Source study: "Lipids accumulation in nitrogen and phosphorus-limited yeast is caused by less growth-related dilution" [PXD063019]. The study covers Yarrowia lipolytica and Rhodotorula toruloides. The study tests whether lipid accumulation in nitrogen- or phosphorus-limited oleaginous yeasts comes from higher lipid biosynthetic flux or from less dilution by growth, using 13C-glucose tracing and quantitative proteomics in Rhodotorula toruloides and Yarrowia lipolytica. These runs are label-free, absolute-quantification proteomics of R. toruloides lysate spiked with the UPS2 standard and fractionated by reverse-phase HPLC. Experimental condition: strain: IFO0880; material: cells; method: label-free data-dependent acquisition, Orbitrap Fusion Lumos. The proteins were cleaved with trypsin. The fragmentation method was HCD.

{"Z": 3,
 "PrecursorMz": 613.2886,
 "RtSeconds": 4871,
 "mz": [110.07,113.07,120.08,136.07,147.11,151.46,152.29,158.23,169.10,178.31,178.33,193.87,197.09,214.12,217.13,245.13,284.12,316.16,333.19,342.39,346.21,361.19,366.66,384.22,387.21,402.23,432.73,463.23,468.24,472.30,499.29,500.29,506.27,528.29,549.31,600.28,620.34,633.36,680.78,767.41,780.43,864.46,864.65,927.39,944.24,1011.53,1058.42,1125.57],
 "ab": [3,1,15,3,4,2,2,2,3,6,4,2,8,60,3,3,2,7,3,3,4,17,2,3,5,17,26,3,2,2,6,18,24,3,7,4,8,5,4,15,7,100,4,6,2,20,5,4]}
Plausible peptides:
* M[+15.9949]LHTTPDDMFELMLK (good, 90%)
Formula: C80H128N18O25S3; Theoretical neutral mass: 1836.8460 Da; Precursor mass error: -1.1 ppm; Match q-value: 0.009; Order taken from the database: M1-T5, P6-D8, E11-L14
Ions assigned: 147.11 = y1, 633.36 = y5, 780.43 = y6, 600.28 = b5, 927.39 = b8, 1058.42 = b9, 110.07 = imm. H, 120.08 = imm. F